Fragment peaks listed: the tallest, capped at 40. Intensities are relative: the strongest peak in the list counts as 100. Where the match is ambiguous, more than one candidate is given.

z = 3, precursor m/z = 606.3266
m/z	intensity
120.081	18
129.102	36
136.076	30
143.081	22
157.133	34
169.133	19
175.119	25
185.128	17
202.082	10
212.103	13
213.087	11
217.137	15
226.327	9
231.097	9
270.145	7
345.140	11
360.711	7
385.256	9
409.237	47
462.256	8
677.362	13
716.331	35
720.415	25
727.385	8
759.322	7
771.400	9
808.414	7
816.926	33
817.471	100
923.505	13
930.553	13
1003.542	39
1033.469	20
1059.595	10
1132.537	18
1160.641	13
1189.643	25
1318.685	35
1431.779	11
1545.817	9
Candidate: ALSNLESVPGGYNALRR
Confidence: probable, 90%
Formula: C78H129N25O25
Calculated mass: 1815.9591 Da
Precursor error: -0.6 ppm
Share of listed intensity explained: 35%
Bond coverage: 7 of 16
Protein match: Ubiquilin-4 (Ubqln4, D4A3P1)
Order not shown by the fragments: A1-L2, S7-V8, P9-R16
Fragment matches:
120.081	18	?
129.102	36	?
136.076	30	imm(Y)
143.081	22	?
157.133	34	a2
169.133	19	?
175.119	25	y1
185.128	17	b2
202.082	10	?
212.103	13	PGG internal
213.087	11	?
217.137	15	?
226.327	9	?
231.097	9	?
270.145	7	?
345.140	11	?
360.711	7	?
385.256	9	?
409.237	47	?
462.256	8	?
677.362	13	?
716.331	35	?
720.415	25	?
727.385	8	?
759.322	7	?
771.400	9	?
808.414	7	y15-NH3²⁺
816.926	33	y15²⁺
817.471	100	?
923.505	13	?
930.553	13	?
1003.542	39	y9
1033.469	20	?
1059.595	10	?
1132.537	18	?
1160.641	13	?
1189.643	25	y11
1318.685	35	y12
1431.779	11	y13
1545.817	9	y14
Probable co-eluting peptide: AASDIAMTELPPTHPIR, 3+, precursor 607.32. Ions: 143.081 -> b2, 345.140 -> b4, 385.256 -> y3, 720.415 -> y6, 817.471 -> y7, 930.553 -> y8, 1059.595 -> y9, 1160.641 -> y10

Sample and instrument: Species: Rattus norvegicus. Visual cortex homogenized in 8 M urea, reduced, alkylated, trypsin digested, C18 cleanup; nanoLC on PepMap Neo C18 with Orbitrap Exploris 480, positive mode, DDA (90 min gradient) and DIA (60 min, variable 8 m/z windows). The protease here was trypsin. The spectra were recorded on Orbitrap Exploris 480.